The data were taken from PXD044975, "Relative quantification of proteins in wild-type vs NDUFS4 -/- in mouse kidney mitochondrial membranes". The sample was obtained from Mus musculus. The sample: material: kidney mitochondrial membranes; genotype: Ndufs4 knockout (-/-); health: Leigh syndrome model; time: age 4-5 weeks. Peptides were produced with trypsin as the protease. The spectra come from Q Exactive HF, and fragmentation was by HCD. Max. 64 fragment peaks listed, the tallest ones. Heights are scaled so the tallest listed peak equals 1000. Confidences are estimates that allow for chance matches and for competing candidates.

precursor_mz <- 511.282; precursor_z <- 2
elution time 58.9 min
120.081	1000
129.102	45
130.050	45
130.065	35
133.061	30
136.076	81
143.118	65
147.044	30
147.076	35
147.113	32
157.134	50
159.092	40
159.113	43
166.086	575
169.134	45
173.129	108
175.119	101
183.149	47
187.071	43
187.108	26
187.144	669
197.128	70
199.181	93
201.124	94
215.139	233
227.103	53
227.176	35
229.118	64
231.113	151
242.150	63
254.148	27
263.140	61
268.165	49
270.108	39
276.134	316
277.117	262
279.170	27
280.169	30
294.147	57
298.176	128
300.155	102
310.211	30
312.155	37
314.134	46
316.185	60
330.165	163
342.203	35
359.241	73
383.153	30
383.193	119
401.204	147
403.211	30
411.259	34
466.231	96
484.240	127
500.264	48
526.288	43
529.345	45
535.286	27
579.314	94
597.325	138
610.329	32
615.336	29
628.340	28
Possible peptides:
#1 TLTIDAIQF (confidence 99%)
Calculated monoisotopic mass: 1020.5492 Da | Intensity explained: 65% | Backbone bonds with an ion: 5 of 8 | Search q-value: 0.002 | Species: Mus musculus | Neutral mass: 1020.549 Da | Specificity: one end was not made by the enzyme
Interpreted peaks: immonium F 120.081; y1+ 166.086; int. DA 187.071; a2+ 187.144; b2-H2O+ 197.128; int. ID-CO 201.124; b2+ 215.139; int. ID 229.118; int. IQ 242.150; y2-H2O+ 276.134; y2-NH3+ 277.117; y2+ 294.147; b3-H2O+ 298.176; int. IDA 300.155; int. TID-H2O 312.155; b3+ 316.185; int. TID 330.165; int. TIDA 401.204; b4-H2O+ 411.259; b5-H2O+ 526.288; b6-H2O+ 597.325; b6+ 615.336